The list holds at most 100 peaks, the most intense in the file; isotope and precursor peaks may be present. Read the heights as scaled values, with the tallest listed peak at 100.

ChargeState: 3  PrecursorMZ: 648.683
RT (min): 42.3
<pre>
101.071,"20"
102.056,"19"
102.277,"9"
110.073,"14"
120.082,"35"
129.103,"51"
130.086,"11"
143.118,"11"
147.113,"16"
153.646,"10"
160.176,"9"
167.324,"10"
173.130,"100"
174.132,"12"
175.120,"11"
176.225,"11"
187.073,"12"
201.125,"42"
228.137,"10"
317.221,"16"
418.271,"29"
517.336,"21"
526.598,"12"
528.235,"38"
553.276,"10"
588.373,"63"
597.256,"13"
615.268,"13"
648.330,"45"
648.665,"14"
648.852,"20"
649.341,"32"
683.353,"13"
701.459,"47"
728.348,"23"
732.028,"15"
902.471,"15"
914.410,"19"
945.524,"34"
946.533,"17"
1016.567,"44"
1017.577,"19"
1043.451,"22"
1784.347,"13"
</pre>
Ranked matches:
* TVPDSLDSLADEIAVTGLK - fairly confident, 95%
Modifications: none
Calculated monoisotopic mass: 1943.0099 Da
Matched intensity: 62%
Backbone bonds with an ion: 10 of 18
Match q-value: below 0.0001
Protein: CobQ/CobB/MinD/ParA nucleotide binding domain protein (DEACI_0223, A0A8S0X144)
Location: 190-208
Precursor neutral mass: 1943.027 Da
Ion assignments: imm E = 102.056; y(1)-H2O+ = 129.103; y(1)-NH3+ = 130.086; y(1)+ = 147.113; a(2)+ = 173.130; a(2)+ M+1 = 174.132; AD internal = 187.073; b(2)+ = 201.125; y(3)+ = 317.221; y(4)+ = 418.271; y(5)+ = 517.336; PDSLD internal = 528.235; y(6)+ = 588.373; PDSLDS internal = 615.268; y(7)+ = 701.459; b(7)+ = 728.348; y(9)+ = 945.524; y(9)+ M+1 = 946.533; y(10)+ = 1016.567; y(10)+ M+1 = 1017.577

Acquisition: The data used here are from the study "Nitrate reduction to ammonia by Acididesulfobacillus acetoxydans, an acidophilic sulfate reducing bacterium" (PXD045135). Organism(s): Acididesulfobacillus acetoxydans. Digestion protease: trypsin. Instrument: Orbitrap Exploris 480 (fragmentation by HCD).